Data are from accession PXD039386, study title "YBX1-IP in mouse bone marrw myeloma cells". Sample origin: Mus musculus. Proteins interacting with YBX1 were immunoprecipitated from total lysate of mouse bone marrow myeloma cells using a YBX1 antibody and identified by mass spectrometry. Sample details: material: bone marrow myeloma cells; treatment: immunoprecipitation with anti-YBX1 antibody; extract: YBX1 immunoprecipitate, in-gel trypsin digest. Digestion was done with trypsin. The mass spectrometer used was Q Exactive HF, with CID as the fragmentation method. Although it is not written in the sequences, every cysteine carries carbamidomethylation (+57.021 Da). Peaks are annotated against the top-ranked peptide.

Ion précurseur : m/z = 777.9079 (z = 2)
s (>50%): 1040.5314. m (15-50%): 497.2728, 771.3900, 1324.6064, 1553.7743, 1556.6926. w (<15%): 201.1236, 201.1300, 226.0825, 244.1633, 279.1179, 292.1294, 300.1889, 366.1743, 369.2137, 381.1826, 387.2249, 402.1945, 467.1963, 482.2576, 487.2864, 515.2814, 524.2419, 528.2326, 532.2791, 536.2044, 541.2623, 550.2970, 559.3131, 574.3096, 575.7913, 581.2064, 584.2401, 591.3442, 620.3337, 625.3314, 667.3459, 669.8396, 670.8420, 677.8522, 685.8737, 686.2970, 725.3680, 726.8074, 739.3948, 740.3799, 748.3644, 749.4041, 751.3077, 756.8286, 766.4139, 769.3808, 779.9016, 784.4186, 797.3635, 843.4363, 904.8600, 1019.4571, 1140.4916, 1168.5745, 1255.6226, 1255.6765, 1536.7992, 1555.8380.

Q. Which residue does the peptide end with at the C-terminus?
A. Lysine (K).

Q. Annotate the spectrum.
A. [(244.1633, "y2 +PK"), (559.3131, "y5 +SEV"), (771.3900, "y7 +PN[+0.9840]"), (1040.5314, "y10 +PTA"), (1168.5745, "y11 +Q"), (1255.6226, "y12 +S"), (677.8522, "y13^2 +V"), (201.1236, "b2 +SL"), (300.1889, "b3 +V"), (387.2249, "b4 +S"), (515.2814, "b5 +Q"), (784.4186, "b8 +PTA"), (575.7913, "y11-H2O^2"), (369.2137, "b4-H2O"), (497.2728, "b5-H2O"), (766.4139, "b8-H2O"), (487.2864, "a5"), (769.3808, "p-NH3^2"), (528.2326, "int. PN[+0.9840]SEV")]

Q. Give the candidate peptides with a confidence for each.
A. SLVSQPTAPN[+0.9840]SEVPK, high, 95%

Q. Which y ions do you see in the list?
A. y2, y5, y7, y10, y11, y12 and y13.

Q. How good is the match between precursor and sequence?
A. Calculation gives m/z 777.9041, hence an error of +4.8 ppm.

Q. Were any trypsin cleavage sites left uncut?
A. No missed cleavages.

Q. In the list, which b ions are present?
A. b2, b3, b4, b5 and b8.